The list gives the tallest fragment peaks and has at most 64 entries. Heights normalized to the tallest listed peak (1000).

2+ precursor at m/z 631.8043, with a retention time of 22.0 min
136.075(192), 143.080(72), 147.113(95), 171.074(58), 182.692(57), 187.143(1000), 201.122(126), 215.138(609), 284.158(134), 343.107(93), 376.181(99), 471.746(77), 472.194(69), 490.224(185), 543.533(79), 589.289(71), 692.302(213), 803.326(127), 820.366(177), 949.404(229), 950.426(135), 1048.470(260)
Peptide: TLVEQCVNNDK
How sure: confident, 99%
Could also be: -
Mods: none; Molecular formula: C51H87N15O20S; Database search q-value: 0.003; Measured neutral mass: 1261.594 Da
Fragment assignments:
136.075(192) = n/a, 143.080(72) = n/a, 147.113(95) = y1, 171.074(58) = n/a, 182.692(57) = n/a, 187.143(1000) = a2, 201.122(126) = n/a, 215.138(609) = b2, 284.158(134) = n/a, 343.107(93) = n/a, 376.181(99) = y3, 471.746(77) = n/a, 472.194(69) = n/a, 490.224(185) = y4, 543.533(79) = n/a, 589.289(71) = y5, 692.302(213) = y6, 803.326(127) = y7-NH3, 820.366(177) = y7, 949.404(229) = y8, 950.426(135) = n/a, 1048.470(260) = y9

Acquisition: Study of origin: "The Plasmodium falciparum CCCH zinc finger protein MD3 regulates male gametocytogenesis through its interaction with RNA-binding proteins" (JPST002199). Sample details: organism: Plasmodium falciparum. Cleavage enzyme: trypsin. Precursors were fragmented using HCD.